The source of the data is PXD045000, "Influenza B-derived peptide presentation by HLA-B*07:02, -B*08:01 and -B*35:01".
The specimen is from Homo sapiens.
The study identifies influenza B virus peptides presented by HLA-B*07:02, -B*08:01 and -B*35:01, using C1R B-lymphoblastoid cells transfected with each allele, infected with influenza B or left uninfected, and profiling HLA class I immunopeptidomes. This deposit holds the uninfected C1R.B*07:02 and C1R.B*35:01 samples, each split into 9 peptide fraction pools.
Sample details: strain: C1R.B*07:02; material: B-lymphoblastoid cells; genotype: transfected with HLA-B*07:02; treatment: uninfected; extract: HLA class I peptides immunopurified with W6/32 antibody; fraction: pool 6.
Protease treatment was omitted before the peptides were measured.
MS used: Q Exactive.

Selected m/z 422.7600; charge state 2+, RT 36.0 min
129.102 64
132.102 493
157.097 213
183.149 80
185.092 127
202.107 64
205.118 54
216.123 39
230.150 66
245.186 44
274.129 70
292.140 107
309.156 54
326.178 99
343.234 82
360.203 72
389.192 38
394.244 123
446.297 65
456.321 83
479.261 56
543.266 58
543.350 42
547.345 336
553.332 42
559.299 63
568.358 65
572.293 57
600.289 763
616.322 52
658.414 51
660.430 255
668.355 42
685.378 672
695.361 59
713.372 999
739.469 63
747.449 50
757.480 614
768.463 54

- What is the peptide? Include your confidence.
  SPITKLSV 99%

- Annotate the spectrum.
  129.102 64 ?
132.102 493 ?
157.097 213 a2+
183.149 80 ?
185.092 127 b2+
202.107 64 ?
205.118 54 y2+
216.123 39 ?
230.150 66 ?
245.186 44 ?
274.129 70 ?
292.140 107 ?
309.156 54 ?
326.178 99 ?
343.234 82 internal ITK
360.203 72 ?
389.192 38 ?
394.244 123 ?
446.297 65 y4+
456.321 83 internal ITKL
479.261 56 ?
543.266 58 ?
543.350 42 ?
547.345 336 y5+
553.332 42 ?
559.299 63 ?
568.358 65 ?
572.293 57 ?
600.289 763 ?
616.322 52 ?
658.414 51 ?
660.430 255 y6+
668.355 42 ?
685.378 672 ?
695.361 59 ?
713.372 999 ?
739.469 63 y7-H2O+
747.449 50 ?
757.480 614 y7+
768.463 54 ?